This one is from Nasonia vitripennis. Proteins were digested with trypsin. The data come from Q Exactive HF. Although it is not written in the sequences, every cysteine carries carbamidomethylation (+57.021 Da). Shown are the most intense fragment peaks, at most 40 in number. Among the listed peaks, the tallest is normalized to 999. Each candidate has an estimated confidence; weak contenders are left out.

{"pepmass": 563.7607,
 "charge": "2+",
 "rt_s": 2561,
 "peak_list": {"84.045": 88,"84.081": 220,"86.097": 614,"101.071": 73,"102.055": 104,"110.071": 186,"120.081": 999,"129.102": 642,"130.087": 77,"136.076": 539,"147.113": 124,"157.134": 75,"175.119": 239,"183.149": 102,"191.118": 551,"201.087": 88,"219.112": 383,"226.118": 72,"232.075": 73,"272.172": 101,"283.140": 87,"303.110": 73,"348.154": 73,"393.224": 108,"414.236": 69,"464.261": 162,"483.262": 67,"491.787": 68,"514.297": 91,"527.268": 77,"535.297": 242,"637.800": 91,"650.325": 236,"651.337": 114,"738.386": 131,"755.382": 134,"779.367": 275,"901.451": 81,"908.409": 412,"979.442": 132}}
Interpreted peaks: 175.12 y1, 393.22 y3, 464.26 y4, 535.30 y5, 650.33 y6, 779.37 y7, 908.41 y8, 979.44 y9, 219.11 b2, 348.15 b3, 191.12 a2, 201.09 internal-AE, 84.05 imm E-H2O, 102.06 imm E, 120.08 imm F
ID: FAEEDAAFAR
Assignment confidence: 99%
Formula: C50H71N13O17; Share of listed intensity explained: 51%; Stretches of unproven order: F8-A9